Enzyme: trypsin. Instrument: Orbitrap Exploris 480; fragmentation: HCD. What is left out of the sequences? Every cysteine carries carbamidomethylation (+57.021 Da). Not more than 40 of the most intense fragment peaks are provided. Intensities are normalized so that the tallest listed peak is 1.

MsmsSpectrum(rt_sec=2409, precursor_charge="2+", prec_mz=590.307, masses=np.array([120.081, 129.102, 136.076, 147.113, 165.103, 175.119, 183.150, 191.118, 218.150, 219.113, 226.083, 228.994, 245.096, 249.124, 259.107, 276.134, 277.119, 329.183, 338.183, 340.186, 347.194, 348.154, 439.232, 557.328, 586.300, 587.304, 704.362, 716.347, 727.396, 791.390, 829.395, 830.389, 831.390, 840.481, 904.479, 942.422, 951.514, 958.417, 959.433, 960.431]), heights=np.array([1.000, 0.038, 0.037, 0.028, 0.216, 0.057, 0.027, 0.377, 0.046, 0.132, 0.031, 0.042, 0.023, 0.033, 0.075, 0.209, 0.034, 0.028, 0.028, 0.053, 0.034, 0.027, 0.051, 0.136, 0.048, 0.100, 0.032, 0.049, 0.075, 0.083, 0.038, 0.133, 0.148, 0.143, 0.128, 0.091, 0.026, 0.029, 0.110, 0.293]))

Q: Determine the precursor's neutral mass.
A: Neutral mass: 1178.599 Da; formula: (m/z − 1.00728) × 2.

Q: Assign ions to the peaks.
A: 147.113 is y1 +K, 218.150 is y2 +A, 347.194 is y3 +E, 557.328 is y5 +PI, 704.362 is y6 +M[Oxidation], 791.390 is y7 +S, 904.479 is y8 +L, 276.134 is b2 +FQ, 129.102 is y1-H2O, 329.183 is y3-H2O, 727.396 is y7-CH4SO, 840.481 is y8-CH4SO, 259.107 is b2-NH3, 245.096 is internal M[Oxidation]P, 340.186 is internal PIE, 120.081 is imm F

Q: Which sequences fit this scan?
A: FQLSM[Oxidation]PIEAK
Confidence in the match: almost certain, 99%